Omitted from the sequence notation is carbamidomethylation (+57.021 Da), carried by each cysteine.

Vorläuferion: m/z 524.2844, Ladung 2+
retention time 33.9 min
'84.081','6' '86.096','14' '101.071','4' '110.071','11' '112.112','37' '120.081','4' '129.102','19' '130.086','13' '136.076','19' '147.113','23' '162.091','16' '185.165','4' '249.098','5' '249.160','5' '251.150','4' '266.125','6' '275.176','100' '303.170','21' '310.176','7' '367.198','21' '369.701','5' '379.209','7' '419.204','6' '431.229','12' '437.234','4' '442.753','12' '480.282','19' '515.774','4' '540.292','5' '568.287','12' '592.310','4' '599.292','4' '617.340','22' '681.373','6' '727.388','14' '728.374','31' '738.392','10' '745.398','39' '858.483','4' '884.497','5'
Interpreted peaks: {"84.081": "Imm-K-NH3", "120.081": "Imm-F", "129.102": "y1-H2O", "130.086": "y1-NH3", "136.076": "Imm-Y", "147.113": "y1", "310.176": "y2", "367.198": "y3", "369.701": "b6++", "515.774": "prec-NH3++", "681.373": "b5", "738.392": "b6"}
ID: KYNFKGYK [75%]; else YKNFKGYK [15%]
The peaks leave doubt about the order of one residue pair.
Measured neutral mass: 1046.554 Da

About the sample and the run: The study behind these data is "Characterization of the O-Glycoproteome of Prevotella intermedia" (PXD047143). The sample was taken from Prevotella intermedia ATCC 25611 = DSM 20706. The sample: strain: ATCC 25611. Digestion of the proteins employed trypsin. Run on Orbitrap Fusion Lumos, fragmented with HCD.